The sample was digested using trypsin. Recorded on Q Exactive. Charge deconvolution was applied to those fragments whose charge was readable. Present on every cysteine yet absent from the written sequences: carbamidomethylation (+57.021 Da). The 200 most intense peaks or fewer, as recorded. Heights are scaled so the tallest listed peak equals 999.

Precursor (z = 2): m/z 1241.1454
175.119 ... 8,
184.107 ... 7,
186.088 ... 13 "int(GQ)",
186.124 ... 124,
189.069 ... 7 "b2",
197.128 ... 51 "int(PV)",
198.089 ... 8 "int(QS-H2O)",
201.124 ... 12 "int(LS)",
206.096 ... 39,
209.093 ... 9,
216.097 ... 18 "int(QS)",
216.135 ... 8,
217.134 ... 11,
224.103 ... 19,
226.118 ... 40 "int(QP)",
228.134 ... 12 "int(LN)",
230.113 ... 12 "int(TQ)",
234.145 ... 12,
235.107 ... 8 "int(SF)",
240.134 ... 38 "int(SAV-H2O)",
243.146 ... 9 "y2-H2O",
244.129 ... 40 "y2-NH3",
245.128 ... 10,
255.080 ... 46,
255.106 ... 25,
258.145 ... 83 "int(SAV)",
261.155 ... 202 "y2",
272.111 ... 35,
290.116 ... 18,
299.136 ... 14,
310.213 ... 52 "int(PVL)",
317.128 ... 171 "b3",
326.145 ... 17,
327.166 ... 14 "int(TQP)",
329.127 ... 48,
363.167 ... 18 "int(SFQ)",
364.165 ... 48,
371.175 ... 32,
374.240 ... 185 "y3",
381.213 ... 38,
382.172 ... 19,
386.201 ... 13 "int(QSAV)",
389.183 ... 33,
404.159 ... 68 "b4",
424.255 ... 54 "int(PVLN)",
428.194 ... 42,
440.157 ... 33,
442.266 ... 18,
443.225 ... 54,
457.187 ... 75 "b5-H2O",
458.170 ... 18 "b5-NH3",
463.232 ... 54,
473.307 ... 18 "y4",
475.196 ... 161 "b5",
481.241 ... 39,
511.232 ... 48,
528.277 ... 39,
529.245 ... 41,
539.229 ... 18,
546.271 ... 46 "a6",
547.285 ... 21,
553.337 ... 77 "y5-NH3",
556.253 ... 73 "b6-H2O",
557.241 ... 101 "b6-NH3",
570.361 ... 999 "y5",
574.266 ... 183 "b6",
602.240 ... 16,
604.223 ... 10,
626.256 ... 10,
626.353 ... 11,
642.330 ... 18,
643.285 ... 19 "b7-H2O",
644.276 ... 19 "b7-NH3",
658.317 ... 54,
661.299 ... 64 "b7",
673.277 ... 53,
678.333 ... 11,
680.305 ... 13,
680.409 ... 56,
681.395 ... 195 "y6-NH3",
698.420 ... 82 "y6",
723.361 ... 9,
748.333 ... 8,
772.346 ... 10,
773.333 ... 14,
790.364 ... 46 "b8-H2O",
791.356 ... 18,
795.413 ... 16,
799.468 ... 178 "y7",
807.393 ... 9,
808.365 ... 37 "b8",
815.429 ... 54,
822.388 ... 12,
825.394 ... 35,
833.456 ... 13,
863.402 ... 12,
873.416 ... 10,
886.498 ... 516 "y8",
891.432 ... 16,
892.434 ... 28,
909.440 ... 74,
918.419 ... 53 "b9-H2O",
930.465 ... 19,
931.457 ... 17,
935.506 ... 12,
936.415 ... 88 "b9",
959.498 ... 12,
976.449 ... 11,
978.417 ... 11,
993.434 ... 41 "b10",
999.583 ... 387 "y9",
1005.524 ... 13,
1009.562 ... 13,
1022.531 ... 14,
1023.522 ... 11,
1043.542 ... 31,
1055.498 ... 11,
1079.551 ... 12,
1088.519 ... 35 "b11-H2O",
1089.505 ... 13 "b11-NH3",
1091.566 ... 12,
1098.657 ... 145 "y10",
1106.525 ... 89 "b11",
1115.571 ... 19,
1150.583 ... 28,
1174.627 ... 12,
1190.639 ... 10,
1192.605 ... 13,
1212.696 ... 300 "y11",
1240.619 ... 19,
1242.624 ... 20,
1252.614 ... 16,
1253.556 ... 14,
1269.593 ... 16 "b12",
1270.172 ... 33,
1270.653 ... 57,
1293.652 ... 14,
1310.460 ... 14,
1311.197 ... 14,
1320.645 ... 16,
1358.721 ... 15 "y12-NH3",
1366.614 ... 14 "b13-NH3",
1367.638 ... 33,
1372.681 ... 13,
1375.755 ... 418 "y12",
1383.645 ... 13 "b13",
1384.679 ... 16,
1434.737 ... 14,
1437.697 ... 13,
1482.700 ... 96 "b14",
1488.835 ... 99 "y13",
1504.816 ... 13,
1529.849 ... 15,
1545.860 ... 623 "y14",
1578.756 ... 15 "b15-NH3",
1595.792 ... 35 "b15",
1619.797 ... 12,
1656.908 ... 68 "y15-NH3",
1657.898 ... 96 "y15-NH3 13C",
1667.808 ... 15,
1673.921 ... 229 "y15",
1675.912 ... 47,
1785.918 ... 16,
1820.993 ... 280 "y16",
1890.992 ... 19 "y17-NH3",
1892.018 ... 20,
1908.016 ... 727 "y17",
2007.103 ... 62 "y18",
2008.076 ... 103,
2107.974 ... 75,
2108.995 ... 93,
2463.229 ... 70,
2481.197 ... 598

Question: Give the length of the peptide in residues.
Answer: 23 amino acid residues.

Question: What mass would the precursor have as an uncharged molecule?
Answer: Take the m/z, subtract 1.00728, multiply what remains by 2, and you get 2480.276 Da.

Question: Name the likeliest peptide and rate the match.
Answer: MGQSAVSFQGLYNVLSTQPVLNK
Probability correct: 99%

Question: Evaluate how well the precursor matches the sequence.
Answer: The mass error is +1.2 ppm, as the calculated m/z is 1241.1439.

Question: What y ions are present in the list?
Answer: y2, y3, y4, y5, y6, y7, y8, y9, y10, y11, y12, y13, y14, y15, y16, y17 and y18.

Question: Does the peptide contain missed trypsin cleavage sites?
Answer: Zero.

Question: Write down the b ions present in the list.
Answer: b2, b3, b4, b5, b6, b7, b8, b9, b10, b11, b12, b13, b14 and b15.